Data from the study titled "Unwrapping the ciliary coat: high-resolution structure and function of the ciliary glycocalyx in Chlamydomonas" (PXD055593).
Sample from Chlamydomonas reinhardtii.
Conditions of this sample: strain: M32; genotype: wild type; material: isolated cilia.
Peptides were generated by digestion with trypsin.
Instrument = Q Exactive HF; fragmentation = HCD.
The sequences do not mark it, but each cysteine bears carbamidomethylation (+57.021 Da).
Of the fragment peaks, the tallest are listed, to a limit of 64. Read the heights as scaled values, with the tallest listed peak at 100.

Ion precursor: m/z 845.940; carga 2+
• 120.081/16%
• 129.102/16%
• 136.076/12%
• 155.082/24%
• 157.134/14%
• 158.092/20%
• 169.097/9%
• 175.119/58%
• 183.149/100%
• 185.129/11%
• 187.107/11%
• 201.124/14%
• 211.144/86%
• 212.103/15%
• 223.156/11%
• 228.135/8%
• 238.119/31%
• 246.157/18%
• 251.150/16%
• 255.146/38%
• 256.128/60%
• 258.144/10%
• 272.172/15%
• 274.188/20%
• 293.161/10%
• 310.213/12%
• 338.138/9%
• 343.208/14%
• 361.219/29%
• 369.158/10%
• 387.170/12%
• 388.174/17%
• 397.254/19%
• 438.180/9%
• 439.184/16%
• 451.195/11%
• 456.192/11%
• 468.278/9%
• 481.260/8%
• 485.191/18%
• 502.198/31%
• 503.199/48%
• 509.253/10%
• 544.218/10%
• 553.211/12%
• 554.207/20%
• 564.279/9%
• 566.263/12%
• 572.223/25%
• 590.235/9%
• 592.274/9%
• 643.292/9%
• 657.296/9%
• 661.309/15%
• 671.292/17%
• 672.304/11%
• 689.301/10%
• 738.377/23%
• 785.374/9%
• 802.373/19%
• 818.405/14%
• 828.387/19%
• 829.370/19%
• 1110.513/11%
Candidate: PLVSALNEEPEDHLK
Reliability: likely, 70%
Competing matches: something unlisted (unlikely, 30%)
Precursor neutral mass: 1689.865 Da
Fragment assignments: 129.102 y1-H2O | 183.149 a2 | 211.144 b2 | 258.144 VSA internal | 310.213 b3 | 397.254 y3 | 468.278 b5 | 485.191 EEPE internal | 592.274 PEDHL internal | 738.377 y6 | 1110.513 y9